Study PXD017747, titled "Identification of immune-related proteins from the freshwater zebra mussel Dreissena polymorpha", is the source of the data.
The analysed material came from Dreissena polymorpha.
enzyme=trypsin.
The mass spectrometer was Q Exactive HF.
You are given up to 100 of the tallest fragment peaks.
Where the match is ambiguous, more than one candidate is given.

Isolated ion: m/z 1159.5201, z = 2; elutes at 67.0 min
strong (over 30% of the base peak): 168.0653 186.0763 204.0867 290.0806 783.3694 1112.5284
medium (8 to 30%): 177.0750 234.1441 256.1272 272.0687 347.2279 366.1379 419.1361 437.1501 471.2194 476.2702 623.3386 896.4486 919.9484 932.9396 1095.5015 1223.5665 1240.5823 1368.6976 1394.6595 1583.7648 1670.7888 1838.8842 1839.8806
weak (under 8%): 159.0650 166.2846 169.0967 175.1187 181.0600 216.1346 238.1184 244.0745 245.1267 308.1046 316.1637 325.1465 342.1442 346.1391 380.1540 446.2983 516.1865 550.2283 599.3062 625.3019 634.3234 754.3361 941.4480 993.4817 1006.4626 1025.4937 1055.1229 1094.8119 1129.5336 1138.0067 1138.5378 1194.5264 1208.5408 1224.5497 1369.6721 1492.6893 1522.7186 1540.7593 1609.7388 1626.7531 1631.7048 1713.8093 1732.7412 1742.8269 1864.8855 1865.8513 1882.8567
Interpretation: not identified
Neutral mass: 2317.026 Da